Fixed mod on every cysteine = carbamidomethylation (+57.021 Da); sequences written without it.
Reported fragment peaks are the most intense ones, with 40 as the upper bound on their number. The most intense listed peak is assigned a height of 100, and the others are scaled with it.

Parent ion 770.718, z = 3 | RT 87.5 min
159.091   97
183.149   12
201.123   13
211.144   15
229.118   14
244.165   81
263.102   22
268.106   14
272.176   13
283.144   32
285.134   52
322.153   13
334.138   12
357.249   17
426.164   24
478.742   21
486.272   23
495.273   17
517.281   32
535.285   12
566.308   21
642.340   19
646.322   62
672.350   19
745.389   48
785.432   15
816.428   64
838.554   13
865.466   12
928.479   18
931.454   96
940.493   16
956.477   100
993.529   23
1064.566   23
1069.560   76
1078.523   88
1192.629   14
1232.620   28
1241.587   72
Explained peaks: 956.477 [b7], 159.091 [W immonium], 931.454 [y8], 1078.523 [y9], 244.165 [y2], 1069.560 [b8], 1241.587 [y10], 816.428 [y7], 646.322 [y5], 285.134 [b2], 745.389 [y6], 517.281 [y4], 1232.620 [b9], 426.164 [YFD internal], 486.272 [PIFQ internal], 263.102 [FD internal], 478.742 [b7^2+], 642.340 [b5], 672.350 [PIFQW internal], 928.479 [a7], 357.249 [y3], 495.273 [b4], 211.144 [PI internal], 785.432 [PIFQWL internal], 229.118 [VE internal], 201.123 [VE-28 internal], 183.149 [PI-28 internal], 535.285 [b8^2+], 334.138 [FDA internal]
Ranking:
  FHPIFQWLYFDAVECLPK: high
PTMs: only the fixed ones
Theoretical neutral mass: 2309.1343 Da
Share of listed intensity explained: 86%
Bonds covered: 13 of 17
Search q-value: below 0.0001
Precursor neutral mass: 2309.132 Da
Residues the ladder does not order: F1-H2, P3-I4, Q6-W7, P17-K18
Apparently also in the isolation window: WYQAGAWLPFFR/2 at m/z 771.39, with 566.308 [y4], 865.466 [y6], 993.529 [y8], 1064.566 [y9], 1192.629 [y10]

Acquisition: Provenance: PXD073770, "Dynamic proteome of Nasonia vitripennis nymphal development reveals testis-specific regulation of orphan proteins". The sample was prepared from Nasonia vitripennis. Protease for the digest: trypsin. Measurements were performed with Q Exactive HF as the instrument.